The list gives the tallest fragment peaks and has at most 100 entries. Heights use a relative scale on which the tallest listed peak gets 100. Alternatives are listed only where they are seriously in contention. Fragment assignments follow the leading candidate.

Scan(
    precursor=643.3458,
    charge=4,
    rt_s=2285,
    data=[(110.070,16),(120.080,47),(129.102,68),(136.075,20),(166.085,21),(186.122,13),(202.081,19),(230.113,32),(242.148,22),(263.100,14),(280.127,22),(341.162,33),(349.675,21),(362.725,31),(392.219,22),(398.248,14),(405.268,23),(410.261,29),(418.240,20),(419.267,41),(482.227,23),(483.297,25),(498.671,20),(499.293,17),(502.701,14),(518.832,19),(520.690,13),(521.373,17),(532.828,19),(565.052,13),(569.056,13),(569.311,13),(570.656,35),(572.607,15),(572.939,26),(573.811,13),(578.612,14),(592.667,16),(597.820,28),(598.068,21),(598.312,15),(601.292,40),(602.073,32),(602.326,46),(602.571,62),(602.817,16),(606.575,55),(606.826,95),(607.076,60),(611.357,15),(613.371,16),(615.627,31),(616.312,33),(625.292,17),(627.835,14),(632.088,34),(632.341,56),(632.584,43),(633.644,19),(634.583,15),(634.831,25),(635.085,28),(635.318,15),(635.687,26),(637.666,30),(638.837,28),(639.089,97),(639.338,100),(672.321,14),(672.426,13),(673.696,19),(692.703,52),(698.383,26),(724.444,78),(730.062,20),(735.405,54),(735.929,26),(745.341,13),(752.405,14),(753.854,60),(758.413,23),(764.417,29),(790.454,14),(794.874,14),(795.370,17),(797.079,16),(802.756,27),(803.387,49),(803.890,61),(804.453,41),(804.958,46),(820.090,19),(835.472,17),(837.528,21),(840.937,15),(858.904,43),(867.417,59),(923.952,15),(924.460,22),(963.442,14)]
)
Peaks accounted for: {"166.09": "y1", "280.13": "y2", "795.37": "y7", "963.44": "y9", "482.23": "y9^2", "672.32": "y12^2", "753.85": "y13^2", "803.39": "y14^2", "867.42": "y15^2", "578.61": "y15^3", "923.95": "y16^2", "616.31": "y16^3", "242.15": "b2", "398.25": "b3", "499.29": "b4", "724.44": "b6", "362.73": "b6^2", "837.53": "b7", "419.27": "b7^2", "483.30": "b8^2", "532.83": "b9^2", "735.93": "b12^2", "804.45": "b13^2", "592.67": "b15^3", "635.69": "b16^3", "673.70": "b17^3", "692.70": "b18^3", "735.41": "b19^3", "764.42": "b20^3", "263.10": "y2-NH3", "745.34": "y13-NH3^2", "794.87": "y14-NH3^2", "858.90": "y15-NH3^2", "410.26": "b7-H2O^2", "638.84": "parent-H2O^4", "639.09": "parent-NH3^4", "186.12": "int(GK)", "202.08": "int(SN)", "110.07": "H immonium", "120.08": "F immonium", "136.08": "Y immonium", "639.34": "parent-NH3^4 isotope", "803.89": "y14^2 isotope", "804.96": "b13^2 isotope", "924.46": "y16^2 isotope"}
Putative peptide: IQRTPKIQVYSRHPAENGKSNF
Confidence in the match: 99%
Calculated mass: 2569.3514 Da
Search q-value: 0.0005
Source protein: Beta-2-microglobulin (B2M, P61769)
Protein positions: 21-42
Order not shown by the fragments: I1-Q2, P5-K6, S11-R12, P14-A15

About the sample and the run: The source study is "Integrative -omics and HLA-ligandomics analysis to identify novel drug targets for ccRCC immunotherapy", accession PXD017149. Biological source: Homo sapiens. Sample details: material: tumor tissue; clinical group: clear cell renal cell carcinoma; extract: HLA class II peptides (Tü39 and L243 immunoprecipitation). Which protease was used? None; the peptides were measured undigested. Note that the data were acquired on LTQ Orbitrap with HCD fragmentation.